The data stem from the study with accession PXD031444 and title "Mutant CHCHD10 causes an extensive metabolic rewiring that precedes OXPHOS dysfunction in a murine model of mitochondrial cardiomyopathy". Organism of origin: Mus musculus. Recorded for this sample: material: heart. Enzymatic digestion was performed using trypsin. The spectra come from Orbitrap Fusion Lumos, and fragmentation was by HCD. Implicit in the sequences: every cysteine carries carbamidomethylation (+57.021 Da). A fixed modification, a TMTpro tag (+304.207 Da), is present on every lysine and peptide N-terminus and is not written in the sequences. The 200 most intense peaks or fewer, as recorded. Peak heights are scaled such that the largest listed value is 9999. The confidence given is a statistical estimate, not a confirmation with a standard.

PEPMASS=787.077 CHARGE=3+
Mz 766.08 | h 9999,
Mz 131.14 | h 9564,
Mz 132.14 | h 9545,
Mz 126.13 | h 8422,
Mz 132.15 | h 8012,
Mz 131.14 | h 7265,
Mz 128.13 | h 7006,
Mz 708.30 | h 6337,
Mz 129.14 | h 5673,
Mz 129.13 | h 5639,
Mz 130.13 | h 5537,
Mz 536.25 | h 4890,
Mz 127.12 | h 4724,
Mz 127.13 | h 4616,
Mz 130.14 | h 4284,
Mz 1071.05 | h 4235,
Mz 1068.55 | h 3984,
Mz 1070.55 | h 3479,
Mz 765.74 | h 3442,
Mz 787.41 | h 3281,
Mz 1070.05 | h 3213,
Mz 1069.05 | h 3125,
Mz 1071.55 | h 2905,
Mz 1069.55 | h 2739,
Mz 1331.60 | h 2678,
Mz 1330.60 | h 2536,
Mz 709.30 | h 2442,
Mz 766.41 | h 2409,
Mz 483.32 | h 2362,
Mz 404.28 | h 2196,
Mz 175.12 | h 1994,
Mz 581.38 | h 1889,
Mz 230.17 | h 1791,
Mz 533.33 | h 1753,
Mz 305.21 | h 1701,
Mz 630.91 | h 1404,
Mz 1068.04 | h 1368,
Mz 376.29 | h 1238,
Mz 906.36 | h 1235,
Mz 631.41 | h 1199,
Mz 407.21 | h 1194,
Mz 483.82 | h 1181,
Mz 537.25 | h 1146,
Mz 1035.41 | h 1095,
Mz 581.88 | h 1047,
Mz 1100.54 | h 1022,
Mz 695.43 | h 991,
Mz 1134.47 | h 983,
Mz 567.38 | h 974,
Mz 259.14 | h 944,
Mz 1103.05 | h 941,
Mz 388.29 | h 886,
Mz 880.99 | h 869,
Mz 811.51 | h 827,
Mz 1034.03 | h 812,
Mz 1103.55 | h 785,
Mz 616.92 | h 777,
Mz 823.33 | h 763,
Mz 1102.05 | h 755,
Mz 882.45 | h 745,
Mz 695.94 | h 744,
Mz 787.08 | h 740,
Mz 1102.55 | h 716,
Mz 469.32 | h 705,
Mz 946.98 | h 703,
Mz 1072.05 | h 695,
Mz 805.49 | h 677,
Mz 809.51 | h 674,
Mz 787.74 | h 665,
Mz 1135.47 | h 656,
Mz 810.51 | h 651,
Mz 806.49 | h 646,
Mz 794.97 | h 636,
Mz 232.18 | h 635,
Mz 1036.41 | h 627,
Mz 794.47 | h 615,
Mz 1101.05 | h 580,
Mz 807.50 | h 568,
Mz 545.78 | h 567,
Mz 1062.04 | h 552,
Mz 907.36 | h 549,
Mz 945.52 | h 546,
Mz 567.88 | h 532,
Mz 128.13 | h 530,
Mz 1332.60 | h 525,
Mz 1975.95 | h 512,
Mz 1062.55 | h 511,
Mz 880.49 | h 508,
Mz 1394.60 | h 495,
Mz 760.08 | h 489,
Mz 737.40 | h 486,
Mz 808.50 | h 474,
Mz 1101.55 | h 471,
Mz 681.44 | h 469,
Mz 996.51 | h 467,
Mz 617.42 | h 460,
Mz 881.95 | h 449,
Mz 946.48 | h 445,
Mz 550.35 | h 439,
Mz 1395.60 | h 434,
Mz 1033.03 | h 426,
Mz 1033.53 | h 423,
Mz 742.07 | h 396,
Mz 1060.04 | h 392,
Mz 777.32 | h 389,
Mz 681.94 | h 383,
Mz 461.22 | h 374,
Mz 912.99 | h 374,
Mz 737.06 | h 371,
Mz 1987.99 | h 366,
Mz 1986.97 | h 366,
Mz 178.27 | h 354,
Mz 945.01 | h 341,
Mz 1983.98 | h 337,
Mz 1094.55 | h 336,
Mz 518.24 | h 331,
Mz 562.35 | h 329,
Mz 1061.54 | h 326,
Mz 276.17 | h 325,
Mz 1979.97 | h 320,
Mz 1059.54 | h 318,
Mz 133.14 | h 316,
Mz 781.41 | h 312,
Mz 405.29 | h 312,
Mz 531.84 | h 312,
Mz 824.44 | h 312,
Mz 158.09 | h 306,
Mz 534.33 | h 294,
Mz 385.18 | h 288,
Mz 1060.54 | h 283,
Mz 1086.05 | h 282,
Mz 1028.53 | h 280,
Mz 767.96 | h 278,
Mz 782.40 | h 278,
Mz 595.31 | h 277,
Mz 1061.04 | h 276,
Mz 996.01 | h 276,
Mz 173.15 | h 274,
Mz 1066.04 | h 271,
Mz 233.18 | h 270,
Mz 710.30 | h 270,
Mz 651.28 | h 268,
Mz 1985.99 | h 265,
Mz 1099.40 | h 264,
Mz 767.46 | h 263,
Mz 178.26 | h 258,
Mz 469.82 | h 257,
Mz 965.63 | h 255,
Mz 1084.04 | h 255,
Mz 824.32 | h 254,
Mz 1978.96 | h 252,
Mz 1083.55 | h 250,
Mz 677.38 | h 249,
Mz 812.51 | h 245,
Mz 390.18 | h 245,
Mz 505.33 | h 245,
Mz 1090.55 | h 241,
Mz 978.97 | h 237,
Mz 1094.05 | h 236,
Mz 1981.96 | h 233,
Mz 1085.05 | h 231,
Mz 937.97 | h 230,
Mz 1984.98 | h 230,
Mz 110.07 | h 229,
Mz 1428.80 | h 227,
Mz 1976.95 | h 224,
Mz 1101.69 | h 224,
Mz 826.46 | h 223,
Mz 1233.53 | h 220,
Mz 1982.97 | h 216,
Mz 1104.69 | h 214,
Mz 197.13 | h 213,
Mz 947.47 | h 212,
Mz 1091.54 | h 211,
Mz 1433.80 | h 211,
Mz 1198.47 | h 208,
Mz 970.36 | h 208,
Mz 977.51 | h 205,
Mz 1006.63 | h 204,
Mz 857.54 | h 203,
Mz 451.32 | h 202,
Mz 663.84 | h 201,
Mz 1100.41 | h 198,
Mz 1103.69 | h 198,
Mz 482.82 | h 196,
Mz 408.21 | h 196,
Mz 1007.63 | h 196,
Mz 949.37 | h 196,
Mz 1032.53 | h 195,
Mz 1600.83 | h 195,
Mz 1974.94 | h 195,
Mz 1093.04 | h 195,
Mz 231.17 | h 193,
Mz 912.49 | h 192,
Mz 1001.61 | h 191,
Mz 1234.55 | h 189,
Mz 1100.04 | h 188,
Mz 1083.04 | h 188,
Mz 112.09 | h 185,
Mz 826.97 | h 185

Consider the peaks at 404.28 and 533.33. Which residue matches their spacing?
Delta = 129.05; match: glutamate (E) (residue mass 129.04).

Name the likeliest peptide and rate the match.
VEKPVVEM(+15.99)DGDEMTR
ID confidence: secure, 99%

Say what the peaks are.
131.14 = reporter ion; 132.14 = reporter ion; 126.13 = reporter ion; 132.15 = reporter ion; 131.14 = reporter ion; 128.13 = reporter ion; 708.30 = y6; 129.14 = reporter ion; 129.13 = reporter ion; 130.13 = reporter ion; 536.25 = y4; 127.12 = reporter ion; 127.13 = reporter ion; 130.14 = reporter ion; 765.74 = parent-CH4SO^3+; 1331.60 = y12-CH4SO iso1; 1330.60 = y12-CH4SO; 709.30 = y6 iso1; 483.32 = b3^2+; 404.28 = b1; 175.12 = y1; 581.38 = b5^2+; 533.33 = b2; 305.21 = whole tag; 630.91 = b6^2+; 376.29 = a1; 906.36 = y8-CH4SO; 631.41 = b6^2+ iso1; 407.21 = y3; 483.82 = b3^2+ iso1; 537.25 = y4 iso1; 1035.41 = y9-CH4SO; 581.88 = b5^2+ iso1; 695.43 = b7^2+; 1134.47 = y10-CH4SO; 259.14 = y2-NH3; 823.33 = y7; 695.94 = b7^2+ iso1; 787.08 = parent^3+; 1135.47 = y10-CH4SO iso1; 1036.41 = y9-CH4SO iso1; 907.36 = y8-CH4SO iso1; 128.13 = reporter ion; 1332.60 = y12-CH4SO iso2; 1394.60 = y12; 1395.60 = y12 iso1; 912.99 = b11^2+ iso1; 518.24 = y4-H2O; 276.17 = y2; 133.14 = reporter ion; 405.29 = b1 iso1; 531.84 = b4^2+; 158.09 = y1-NH3; 534.33 = b2 iso1; 710.30 = y6 iso2; 651.28 = y5; 1099.40 = y9; 965.63 = b3; 824.32 = y7 iso1; 390.18 = y3-NH3; 505.33 = a2; 826.46 = b9^2+; 1233.53 = y11-CH4SO; 1198.47 = y10; 970.36 = y8; 1100.41 = y9 iso1; 408.21 = y3 iso1; 912.49 = b11^2+; 1234.55 = y11-CH4SO iso1; 112.09 = Imm-R-NH3; 826.97 = b9^2+ iso1

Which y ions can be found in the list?
y1, y2, y3, y4, y5, y6, y7, y8, y9, y10 and y12.

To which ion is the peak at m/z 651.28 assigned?
What appears at m/z 651.28 is y5, namely the last 5 residues (DEMTR), charge 1+.